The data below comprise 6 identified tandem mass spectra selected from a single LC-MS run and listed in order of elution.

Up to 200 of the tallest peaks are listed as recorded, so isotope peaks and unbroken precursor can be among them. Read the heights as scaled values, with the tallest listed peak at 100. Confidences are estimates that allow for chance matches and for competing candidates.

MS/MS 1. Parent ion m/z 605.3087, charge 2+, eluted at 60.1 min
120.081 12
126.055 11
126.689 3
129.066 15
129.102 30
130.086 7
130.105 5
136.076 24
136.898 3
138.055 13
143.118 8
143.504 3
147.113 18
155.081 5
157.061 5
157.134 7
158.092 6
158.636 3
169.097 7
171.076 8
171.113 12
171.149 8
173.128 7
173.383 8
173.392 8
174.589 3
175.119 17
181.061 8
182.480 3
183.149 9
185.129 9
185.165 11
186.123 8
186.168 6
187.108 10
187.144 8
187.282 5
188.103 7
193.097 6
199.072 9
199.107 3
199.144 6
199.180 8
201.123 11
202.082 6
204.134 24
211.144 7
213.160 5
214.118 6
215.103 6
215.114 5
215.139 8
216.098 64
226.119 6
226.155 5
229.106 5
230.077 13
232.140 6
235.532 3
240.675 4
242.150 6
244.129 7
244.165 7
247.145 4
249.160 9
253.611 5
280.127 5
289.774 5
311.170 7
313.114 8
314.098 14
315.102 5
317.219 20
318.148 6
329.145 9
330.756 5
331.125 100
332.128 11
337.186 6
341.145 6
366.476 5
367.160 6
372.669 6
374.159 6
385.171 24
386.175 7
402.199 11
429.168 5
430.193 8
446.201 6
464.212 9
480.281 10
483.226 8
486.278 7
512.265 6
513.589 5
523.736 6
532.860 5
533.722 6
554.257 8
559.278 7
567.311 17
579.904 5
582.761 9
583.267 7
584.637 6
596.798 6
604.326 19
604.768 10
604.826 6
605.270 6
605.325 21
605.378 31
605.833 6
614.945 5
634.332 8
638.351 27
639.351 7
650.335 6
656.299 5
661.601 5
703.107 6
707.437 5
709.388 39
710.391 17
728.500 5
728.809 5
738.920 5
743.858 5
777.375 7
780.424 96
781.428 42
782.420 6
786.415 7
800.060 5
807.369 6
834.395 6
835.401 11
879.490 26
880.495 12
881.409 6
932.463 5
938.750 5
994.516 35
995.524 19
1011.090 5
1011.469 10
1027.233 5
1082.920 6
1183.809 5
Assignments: [(129.102, "y1-H2O"), (130.086, "y1-NH3"), (130.105, "y1-H2O isotope"), (136.076, "Y immonium"), (143.118, "internal VA-CO"), (147.113, "y1"), (171.113, "internal VA"), (186.123, "y2-H2O"), (187.108, "y2-NH3"), (188.103, "a2"), (199.072, "b2-NH3"), (202.082, "internal ND-CO"), (204.134, "y2"), (214.118, "internal AAA"), (215.103, "internal DV"), (216.098, "b2"), (230.077, "internal ND"), (242.150, "internal VAA"), (313.114, "b3-H2O"), (314.098, "b3-NH3"), (315.102, "b3-NH3 isotope"), (317.219, "y3"), (329.145, "internal NDV"), (331.125, "b3"), (332.128, "b3 isotope"), (402.199, "a4"), (430.193, "b4"), (480.281, "y4"), (554.257, "b6-H2O"), (567.311, "y5"), (596.798, "p-NH3++"), (638.351, "y6"), (639.351, "y6 isotope"), (709.388, "y7"), (710.391, "y7 isotope"), (780.424, "y8"), (781.428, "y8 isotope"), (879.490, "y9"), (880.495, "y9 isotope"), (994.516, "y10"), (995.524, "y10 isotope")]
Ranked matches:
1. TNDVAAASYLGK (confidence 0.99)
Molecular formula: C52H84N14O19
Monoisotopic mass: 1208.6037 Da
Neutral mass: 1208.603 Da

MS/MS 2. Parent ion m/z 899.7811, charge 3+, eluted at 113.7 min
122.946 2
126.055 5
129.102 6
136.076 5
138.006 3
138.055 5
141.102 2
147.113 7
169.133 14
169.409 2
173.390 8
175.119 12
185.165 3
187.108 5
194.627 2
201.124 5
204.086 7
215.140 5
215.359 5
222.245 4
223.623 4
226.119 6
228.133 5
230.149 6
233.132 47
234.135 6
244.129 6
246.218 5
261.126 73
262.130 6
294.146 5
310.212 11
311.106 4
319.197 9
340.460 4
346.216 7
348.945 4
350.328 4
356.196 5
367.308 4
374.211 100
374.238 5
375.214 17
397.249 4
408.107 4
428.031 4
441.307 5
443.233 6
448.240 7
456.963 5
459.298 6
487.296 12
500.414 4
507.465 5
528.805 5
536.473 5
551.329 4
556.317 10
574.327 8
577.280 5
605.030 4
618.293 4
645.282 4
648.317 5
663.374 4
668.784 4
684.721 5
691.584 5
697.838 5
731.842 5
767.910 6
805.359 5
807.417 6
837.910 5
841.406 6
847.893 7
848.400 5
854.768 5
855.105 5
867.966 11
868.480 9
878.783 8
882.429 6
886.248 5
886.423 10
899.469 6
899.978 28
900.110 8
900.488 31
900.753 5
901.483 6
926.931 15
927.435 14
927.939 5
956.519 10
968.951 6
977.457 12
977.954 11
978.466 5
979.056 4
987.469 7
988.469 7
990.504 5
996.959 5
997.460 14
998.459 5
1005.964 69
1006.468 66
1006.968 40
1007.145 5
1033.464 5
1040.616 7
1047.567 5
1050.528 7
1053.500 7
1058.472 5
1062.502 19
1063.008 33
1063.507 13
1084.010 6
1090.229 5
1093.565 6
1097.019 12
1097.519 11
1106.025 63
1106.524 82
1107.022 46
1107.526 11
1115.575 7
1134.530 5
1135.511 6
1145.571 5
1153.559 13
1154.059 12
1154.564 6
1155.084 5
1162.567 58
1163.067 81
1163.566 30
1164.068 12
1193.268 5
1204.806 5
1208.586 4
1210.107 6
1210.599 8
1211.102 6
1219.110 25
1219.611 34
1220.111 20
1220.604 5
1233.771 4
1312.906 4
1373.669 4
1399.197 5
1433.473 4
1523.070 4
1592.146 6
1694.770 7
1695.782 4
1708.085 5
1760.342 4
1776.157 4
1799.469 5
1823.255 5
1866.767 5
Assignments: [(129.102, "y1-H2O"), (147.113, "y1"), (201.124, "y2-NH3"), (230.149, "internal KT"), (233.132, "a2"), (234.135, "a2 isotope"), (244.129, "internal DK"), (261.126, "b2"), (262.130, "b2 isotope"), (310.212, "b3-CH4SO"), (319.197, "y3"), (346.216, "a3"), (356.196, "b3-H2O"), (374.211, "b3"), (375.214, "b3 isotope"), (448.240, "y4"), (459.298, "a4"), (487.296, "b4"), (556.317, "b5-H2O"), (574.327, "b5"), (577.280, "y5"), (648.317, "y6"), (847.893, "y15++"), (848.400, "y15++ isotope"), (886.423, "y8"), (926.931, "y17++"), (927.435, "y17++ isotope"), (927.939, "y17++ 2nd isotope"), (968.951, "y18-NH3++"), (977.457, "y18++"), (977.954, "y18++ isotope"), (987.469, "y9"), (988.469, "y9 isotope"), (996.959, "y19-H2O++"), (997.460, "y19-NH3++"), (1005.964, "y19++"), (1006.468, "y19++ isotope"), (1006.968, "y19++ 2nd isotope"), (1053.500, "y20-H2O++"), (1062.502, "y20++"), (1063.008, "y20++ isotope"), (1063.507, "y20++ 2nd isotope"), (1097.019, "y21-H2O++"), (1097.519, "y21-H2O++ isotope"), (1106.025, "y21++"), (1106.524, "y21++ isotope"), (1107.022, "y21++ 2nd isotope"), (1107.526, "y21++ 3rd isotope"), (1115.575, "y10"), (1153.559, "y22-H2O++"), (1154.059, "y22-H2O++ isotope"), (1154.564, "y22-H2O++ 2nd isotope"), (1162.567, "y22++"), (1163.067, "y22++ isotope"), (1163.566, "y22++ 2nd isotope"), (1164.068, "y22++ 3rd isotope"), (1210.107, "y23-H2O++"), (1210.599, "y23-H2O++ isotope"), (1211.102, "y23-H2O++ 2nd isotope"), (1219.110, "y23++"), (1219.611, "y23++ isotope"), (1220.111, "y23++ 2nd isotope"), (1220.604, "y23++ 3rd isotope"), (1694.770, "y15"), (1695.782, "y15 isotope")]
Ranked matches:
1. M(+15.99)LLLSLGTGTTSEFDKTHTAEETAK (confidence 0.99)
Molecular formula: C115H189N29O43S
Monoisotopic mass: 2696.3215 Da
Neutral mass: 2696.321 Da

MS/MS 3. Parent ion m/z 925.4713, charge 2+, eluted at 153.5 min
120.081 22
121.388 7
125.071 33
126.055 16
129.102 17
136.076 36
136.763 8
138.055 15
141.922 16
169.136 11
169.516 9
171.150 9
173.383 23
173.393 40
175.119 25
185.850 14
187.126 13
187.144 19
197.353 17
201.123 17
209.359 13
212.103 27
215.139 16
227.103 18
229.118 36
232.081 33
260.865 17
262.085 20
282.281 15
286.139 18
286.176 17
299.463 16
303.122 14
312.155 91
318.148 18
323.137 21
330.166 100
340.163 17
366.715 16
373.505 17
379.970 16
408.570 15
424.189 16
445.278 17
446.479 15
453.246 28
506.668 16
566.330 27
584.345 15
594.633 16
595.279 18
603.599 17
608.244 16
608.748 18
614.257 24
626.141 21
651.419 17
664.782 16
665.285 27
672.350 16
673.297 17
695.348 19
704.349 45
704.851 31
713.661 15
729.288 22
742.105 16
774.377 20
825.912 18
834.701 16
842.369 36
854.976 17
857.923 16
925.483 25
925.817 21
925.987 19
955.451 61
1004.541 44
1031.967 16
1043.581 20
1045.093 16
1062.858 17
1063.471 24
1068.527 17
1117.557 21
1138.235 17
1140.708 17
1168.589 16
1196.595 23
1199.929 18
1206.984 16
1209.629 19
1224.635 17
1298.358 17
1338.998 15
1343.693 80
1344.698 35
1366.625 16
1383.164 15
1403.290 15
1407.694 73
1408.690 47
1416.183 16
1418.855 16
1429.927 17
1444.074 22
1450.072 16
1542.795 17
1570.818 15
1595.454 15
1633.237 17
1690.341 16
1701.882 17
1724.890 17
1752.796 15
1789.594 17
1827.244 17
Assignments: [(136.076, "Y immonium"), (175.119, "y1"), (201.123, "a2"), (229.118, "b2"), (312.155, "b3-H2O"), (330.166, "b3"), (340.163, "internal PNGA"), (453.246, "internal PNGAI"), (566.330, "internal PNGAII"), (614.257, "y4"), (665.285, "y5-CH4SO"), (672.350, "y12-CH4SO++"), (695.348, "y12-H2O++"), (704.349, "y12++"), (704.851, "y12++ isotope"), (729.288, "y5"), (842.369, "y6"), (955.451, "y7"), (1004.541, "y8-CH4SO"), (1068.527, "y8"), (1196.595, "y10"), (1343.693, "y12-CH4SO"), (1344.698, "y12-CH4SO isotope"), (1407.694, "y12"), (1408.690, "y12 isotope")]
Ranked matches:
1. LDTLPNGAIIIDEYM(+15.99)R (confidence 0.99)
Molecular formula: C81H132N20O27S
Monoisotopic mass: 1848.9292 Da
Neutral mass: 1848.928 Da

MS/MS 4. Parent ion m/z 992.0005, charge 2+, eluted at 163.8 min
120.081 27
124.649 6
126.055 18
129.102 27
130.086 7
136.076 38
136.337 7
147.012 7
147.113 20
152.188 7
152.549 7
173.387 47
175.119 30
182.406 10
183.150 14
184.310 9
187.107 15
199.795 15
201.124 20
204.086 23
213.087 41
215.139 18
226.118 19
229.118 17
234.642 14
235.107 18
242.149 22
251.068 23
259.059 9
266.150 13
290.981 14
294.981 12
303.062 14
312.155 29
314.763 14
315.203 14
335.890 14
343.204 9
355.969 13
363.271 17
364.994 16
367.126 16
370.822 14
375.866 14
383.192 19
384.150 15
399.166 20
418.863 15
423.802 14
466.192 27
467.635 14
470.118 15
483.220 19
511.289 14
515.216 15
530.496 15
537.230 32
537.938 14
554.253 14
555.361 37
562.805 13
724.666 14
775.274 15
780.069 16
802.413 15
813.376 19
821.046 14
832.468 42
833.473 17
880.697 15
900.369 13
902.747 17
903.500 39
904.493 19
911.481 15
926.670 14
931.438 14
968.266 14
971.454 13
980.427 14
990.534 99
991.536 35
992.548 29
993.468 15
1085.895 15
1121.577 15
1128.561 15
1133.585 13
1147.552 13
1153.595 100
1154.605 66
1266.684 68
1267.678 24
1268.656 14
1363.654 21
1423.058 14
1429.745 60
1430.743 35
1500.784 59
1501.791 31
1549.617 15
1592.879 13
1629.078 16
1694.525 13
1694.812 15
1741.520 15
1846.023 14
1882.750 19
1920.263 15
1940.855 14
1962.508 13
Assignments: [(136.076, "Y immonium"), (175.119, "y1"), (312.155, "internal PDV"), (367.126, "b4-NH3"), (383.192, "internal PDVA"), (384.150, "b4"), (466.192, "b5-NH3"), (483.220, "b5"), (537.230, "b6-NH3"), (554.253, "b6"), (555.361, "y5"), (813.376, "b8-NH3"), (832.468, "y7"), (833.473, "y7 isotope"), (903.500, "y8"), (1153.595, "y10"), (1154.605, "y10 isotope"), (1266.684, "y11"), (1267.678, "y11 isotope"), (1429.745, "y12"), (1430.743, "y12 isotope"), (1500.784, "y13"), (1501.791, "y13 isotope")]
Ranked matches:
1. GNPDVAYLYSAYNPAVLR (confidence 0.98)
Molecular formula: C91H135N23O27
Monoisotopic mass: 1981.9898 Da
Neutral mass: 1981.986 Da

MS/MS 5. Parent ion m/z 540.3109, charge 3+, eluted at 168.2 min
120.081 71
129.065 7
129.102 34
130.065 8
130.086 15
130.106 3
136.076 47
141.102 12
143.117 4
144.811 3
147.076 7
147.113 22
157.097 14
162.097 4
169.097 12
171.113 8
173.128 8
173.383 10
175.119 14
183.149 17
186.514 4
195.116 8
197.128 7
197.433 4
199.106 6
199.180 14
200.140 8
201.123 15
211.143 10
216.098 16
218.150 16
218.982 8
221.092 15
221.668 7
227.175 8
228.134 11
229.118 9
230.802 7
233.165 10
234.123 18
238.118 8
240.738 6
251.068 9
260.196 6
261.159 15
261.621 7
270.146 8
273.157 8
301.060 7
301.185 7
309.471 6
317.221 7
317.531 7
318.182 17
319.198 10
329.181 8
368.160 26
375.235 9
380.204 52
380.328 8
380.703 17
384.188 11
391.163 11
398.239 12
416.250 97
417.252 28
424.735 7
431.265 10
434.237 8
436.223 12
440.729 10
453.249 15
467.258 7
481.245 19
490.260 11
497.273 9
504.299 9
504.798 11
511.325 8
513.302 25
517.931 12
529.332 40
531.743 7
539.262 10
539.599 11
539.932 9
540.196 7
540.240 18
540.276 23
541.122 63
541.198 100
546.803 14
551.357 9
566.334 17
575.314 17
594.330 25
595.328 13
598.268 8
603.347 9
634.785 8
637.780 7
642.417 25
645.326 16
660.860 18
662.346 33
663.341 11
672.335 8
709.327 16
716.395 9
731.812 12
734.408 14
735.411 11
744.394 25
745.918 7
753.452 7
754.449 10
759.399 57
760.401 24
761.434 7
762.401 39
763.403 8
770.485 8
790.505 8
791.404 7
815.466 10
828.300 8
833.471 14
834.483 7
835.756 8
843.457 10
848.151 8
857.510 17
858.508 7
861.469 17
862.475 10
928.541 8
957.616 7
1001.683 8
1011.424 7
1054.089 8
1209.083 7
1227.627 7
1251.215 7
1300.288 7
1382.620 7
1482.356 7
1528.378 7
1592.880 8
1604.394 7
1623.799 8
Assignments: [(120.081, "F immonium"), (129.102, "y1-H2O"), (130.086, "y1-NH3"), (130.106, "y1-H2O isotope"), (136.076, "Y immonium"), (147.113, "y1"), (200.140, "y2-H2O"), (201.123, "y2-NH3"), (218.150, "y2"), (221.092, "b2"), (270.146, "internal PTA"), (301.185, "y3-H2O"), (318.182, "internal GFL"), (319.198, "y3"), (329.181, "internal SQI"), (368.160, "b3"), (384.188, "internal PASQ"), (398.239, "y4-H2O"), (416.250, "y4"), (417.252, "y4 isotope"), (431.265, "internal GFLL"), (453.249, "a4"), (481.245, "b4"), (497.273, "internal PASQI"), (504.299, "y10-H2O++"), (504.798, "y10-H2O++ isotope"), (511.325, "y5-H2O"), (513.302, "y10++"), (529.332, "y5"), (566.334, "a5"), (594.330, "b5"), (595.328, "b5 isotope"), (642.417, "y6"), (753.452, "y7-NH3"), (770.485, "y7"), (857.510, "y8"), (858.508, "y8 isotope"), (928.541, "y9")]
Ranked matches:
1. YGFLLPASQIIPTAK (confidence 0.99)
Molecular formula: C78H123N17O20
Monoisotopic mass: 1617.9130 Da
Neutral mass: 1617.911 Da

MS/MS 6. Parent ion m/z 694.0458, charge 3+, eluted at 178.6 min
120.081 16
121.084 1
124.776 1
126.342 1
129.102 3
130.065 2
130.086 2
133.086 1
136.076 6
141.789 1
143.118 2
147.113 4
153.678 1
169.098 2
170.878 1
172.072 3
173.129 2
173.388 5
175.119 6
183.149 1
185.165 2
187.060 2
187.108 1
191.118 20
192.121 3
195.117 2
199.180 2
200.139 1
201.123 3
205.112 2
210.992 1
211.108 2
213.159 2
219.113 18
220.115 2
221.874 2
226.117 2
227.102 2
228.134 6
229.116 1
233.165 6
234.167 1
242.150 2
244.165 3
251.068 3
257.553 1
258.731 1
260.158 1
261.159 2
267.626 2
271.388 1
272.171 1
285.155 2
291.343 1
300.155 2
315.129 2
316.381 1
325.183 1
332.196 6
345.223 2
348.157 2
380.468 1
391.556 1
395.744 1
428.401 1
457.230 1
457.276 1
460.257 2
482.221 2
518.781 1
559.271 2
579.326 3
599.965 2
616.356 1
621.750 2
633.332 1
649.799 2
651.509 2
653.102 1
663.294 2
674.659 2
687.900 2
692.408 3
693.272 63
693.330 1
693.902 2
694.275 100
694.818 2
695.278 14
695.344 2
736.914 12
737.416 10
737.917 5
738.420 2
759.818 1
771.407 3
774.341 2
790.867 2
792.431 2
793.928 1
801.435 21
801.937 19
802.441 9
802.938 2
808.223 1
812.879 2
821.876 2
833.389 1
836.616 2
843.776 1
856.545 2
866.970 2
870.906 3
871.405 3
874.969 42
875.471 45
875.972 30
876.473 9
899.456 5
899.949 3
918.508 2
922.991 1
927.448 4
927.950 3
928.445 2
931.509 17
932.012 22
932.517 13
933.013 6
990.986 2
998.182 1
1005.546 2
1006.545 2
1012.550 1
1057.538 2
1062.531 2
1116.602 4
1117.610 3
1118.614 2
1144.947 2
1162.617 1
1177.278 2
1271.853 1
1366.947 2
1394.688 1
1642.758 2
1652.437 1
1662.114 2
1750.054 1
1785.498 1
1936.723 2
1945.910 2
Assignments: [(120.081, "F immonium"), (121.084, "F immonium isotope"), (173.129, "internal SL-CO"), (175.119, "y1"), (191.118, "a2"), (192.121, "a2 isotope"), (201.123, "internal SL"), (219.113, "b2"), (220.115, "b2 isotope"), (227.102, "internal PE"), (233.165, "internal FI-CO"), (234.167, "internal FI-CO isotope"), (261.159, "internal FI"), (332.196, "b3"), (345.223, "y3"), (579.326, "y5"), (692.408, "y6"), (736.914, "y13++"), (737.416, "y13++ isotope"), (737.917, "y13++ 2nd isotope"), (738.420, "y13++ 3rd isotope"), (792.431, "y14-H2O++"), (801.435, "y14++"), (801.937, "y14++ isotope"), (802.441, "y14++ 2nd isotope"), (802.938, "y14++ 3rd isotope"), (874.969, "y15++"), (875.471, "y15++ isotope"), (875.972, "y15++ 2nd isotope"), (876.473, "y15++ 3rd isotope"), (918.508, "y8"), (922.991, "y16-NH3++"), (931.509, "y16++"), (932.012, "y16++ isotope"), (932.517, "y16++ 2nd isotope"), (933.013, "y16++ 3rd isotope"), (1116.602, "y10"), (1117.610, "y10 isotope"), (1118.614, "y10 2nd isotope"), (1162.617, "b10")]
Ranked matches:
1. AFIFESLRPTPELSFAVR (confidence 0.99)
Molecular formula: C98H150N24O26
Monoisotopic mass: 2079.1153 Da
Neutral mass: 2079.116 Da

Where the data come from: The enzyme used for digestion was trypsin. Acquisition details: instrument Orbitrap Fusion, fragmentation HCD.